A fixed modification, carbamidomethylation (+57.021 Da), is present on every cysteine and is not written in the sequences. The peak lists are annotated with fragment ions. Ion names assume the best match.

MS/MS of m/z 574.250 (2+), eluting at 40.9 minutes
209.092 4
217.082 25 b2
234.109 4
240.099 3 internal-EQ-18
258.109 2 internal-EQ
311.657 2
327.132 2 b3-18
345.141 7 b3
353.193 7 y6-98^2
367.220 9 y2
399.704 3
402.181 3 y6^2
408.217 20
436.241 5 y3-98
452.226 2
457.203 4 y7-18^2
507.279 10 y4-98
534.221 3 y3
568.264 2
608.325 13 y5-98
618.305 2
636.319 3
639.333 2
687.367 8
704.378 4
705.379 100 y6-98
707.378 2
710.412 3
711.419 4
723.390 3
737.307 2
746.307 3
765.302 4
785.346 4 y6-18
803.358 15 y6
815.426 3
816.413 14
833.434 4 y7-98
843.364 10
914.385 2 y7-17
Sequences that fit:
1) SEQPTAS(ph)WR(+6), probability 0.99
Formula: C39[13C]6H69N14O19P
Share of listed intensity explained: 68%
Bond coverage: 4 of 8
Precursor neutral mass: 1146.485 Da

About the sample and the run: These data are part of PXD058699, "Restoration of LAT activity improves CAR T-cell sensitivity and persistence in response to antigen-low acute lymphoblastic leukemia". Sample species: Homo sapiens. The study asks why CD22BBz CAR T-cells respond poorly to antigen-low leukemia, using SILAC phosphoproteomics. CD22BBz CAR Jurkat cells were co-incubated for 15 minutes with NALM6 cells expressing wild-type or low CD22. Heavy and light CAR-Jurkat cells were mixed per replicate, with label-flip in two of four replicates. The sample: strain: Jurkat (CD22BBz CAR clone) co-incubated with NALM6; material: cells; time: 15 min co-incubation; extract: phosphopeptides (TiO2 and Fe-NTA enrichment); fraction: high pH fraction 11. Proteins were subjected to digestion with trypsin. Instrument: Q Exactive HF-X, HCD.